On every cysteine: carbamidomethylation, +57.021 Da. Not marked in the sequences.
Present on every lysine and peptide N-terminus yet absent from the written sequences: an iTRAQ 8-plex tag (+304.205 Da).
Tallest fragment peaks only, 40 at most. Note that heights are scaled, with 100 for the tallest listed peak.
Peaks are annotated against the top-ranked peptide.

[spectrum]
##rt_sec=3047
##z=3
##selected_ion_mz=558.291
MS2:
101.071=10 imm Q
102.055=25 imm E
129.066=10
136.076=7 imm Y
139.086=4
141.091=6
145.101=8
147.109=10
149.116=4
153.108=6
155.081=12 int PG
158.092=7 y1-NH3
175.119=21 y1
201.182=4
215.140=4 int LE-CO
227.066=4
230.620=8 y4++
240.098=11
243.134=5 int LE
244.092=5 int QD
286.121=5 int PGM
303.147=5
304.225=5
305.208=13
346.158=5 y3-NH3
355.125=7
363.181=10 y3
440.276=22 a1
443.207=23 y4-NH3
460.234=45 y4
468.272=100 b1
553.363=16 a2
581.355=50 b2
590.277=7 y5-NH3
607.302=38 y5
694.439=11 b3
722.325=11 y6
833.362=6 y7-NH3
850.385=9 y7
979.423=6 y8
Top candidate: YLLEQDFPGMR (99%)
Modified residues: only the fixed ones; Molecular formula: C69[13C]7H117N18[15N]O21S; Calculated monoisotopic mass: 1671.8597 Da; Share of listed intensity explained: 83%; Bond coverage: 9 of 10; Observed mass: 1671.851 Da; Stretches of unproven order: G9-M10

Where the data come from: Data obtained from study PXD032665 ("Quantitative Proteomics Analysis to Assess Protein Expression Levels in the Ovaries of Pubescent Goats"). The sample was prepared from Capra hircus. Recorded for this sample: strain: Anhui white goat; material: ovary; itraq mix: prepubertal and pubertal ovaries. Proteolysis: trypsin. The instrument used was Q Exactive HF.